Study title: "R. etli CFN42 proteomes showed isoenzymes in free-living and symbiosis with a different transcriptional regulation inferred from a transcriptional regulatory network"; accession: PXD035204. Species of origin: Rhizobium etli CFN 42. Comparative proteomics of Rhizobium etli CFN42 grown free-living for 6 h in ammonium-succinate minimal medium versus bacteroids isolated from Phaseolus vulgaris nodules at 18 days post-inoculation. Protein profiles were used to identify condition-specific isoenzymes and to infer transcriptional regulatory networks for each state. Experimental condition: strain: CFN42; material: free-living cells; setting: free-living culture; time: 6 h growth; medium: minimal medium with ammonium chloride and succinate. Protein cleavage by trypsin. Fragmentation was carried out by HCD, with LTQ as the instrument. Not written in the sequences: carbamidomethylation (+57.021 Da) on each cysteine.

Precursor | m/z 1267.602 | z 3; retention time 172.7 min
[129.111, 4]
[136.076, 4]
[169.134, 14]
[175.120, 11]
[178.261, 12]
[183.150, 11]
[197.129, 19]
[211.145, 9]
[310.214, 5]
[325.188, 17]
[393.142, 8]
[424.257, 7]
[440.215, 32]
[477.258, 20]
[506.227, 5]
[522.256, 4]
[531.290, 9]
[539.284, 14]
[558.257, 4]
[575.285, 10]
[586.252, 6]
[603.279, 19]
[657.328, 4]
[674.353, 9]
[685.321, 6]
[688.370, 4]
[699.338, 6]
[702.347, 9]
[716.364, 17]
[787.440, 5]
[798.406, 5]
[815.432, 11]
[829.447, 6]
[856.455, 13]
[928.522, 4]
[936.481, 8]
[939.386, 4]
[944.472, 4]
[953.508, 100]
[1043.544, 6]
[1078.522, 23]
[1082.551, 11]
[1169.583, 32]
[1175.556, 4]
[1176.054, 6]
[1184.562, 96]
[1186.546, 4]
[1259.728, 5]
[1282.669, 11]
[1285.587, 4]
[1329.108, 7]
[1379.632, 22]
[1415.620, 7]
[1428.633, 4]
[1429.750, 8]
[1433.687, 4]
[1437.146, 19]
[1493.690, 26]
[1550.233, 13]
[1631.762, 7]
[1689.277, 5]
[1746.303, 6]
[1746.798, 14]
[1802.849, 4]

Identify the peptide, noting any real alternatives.
VPLNDYIIDTSSDPDRDYYEFLSEPPVEQVER (confidence 99%)

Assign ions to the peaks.
imm Y 136.08
a2 169.13
y1 175.12
int PL-CO 183.15
b2 197.13
int PL 211.15
b3 310.21
int PLN 325.19
int NDY 393.14
b4 424.26
int PLND 440.22
y8^2+ 477.26
int LNDY 506.23
b5-NH3 522.26
y4 531.29
b5 539.28
int PLNDY 603.28
a6 674.35
b6-NH3 685.32
b6 702.35
int PLNDYI 716.36
a7 787.44
b7-NH3 798.41
b7 815.43
y7 856.46
b8 928.52
y8-NH3 936.48
y8 953.51
b9 1043.54
y17^2+ 1078.52
y9 1082.55
y10 1169.58
y19-H2O^2+ 1175.56
y19-NH3^2+ 1176.05
y19^2+ 1184.56
b20^2+ 1186.55
y11 1282.67
y21^2+ 1285.59
y22^2+ 1329.11
y23^2+ 1379.63
y24-NH3^2+ 1428.63
b13 1433.69
y24^2+ 1437.15
y25^2+ 1493.69
y26^2+ 1550.23
y27^2+ 1631.76
y28^2+ 1689.28
y29^2+ 1746.30
y29^2+ iso1 1746.80
y30^2+ 1802.85

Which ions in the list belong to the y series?
y1, y4, y7, y8, y9, y10, y11, y17, y19, y21, y22, y23, y24, y25, y26, y27, y28, y29 and y30.

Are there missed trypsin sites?
1, located after R16.

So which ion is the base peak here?
The peak at m/z 953.508 comes from y8, that is, the last 8 residues (PPVEQVER), charge 1+.

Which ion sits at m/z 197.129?
For m/z 197.129, the assignment is b2: the first 2 residues (VP), charge 1+.